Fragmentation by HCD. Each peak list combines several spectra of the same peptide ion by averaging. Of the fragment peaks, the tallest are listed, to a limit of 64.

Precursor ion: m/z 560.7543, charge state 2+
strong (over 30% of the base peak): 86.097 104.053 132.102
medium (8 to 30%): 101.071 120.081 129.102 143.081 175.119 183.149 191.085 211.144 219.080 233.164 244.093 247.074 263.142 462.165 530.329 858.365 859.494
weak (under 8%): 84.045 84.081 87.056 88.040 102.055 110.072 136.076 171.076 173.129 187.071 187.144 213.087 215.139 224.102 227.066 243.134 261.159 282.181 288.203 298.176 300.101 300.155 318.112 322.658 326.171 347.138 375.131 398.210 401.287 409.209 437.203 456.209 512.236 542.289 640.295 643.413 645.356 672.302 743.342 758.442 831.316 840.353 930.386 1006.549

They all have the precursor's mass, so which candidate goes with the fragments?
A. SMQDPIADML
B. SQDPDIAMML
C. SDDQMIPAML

Best fit: A

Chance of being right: 99%
Identified fragments: 86.10 (imm. L/I), 104.05 (imm. M), 132.10 (y1), 219.08 (b2), 263.14 (y2), 191.09 (a2), 244.09 (internal QD), 183.15 (internal PI-CO), 101.07 (imm. Q), 462.17 (b4), 858.37 (b8), 211.14 (internal PI), 247.07 (internal DM), 84.05 (imm. Q-NH3), 672.30 (b6), 282.18 (internal PIA), 187.07 (internal AD), 743.34 (b7), 326.17 (internal DPI), 347.14 (b3), 88.04 (imm. D), 375.13 (internal MQD), 318.11 (internal ADM), 300.16 (internal IAD), 213.09 (internal DP), 840.35 (b8-H2O)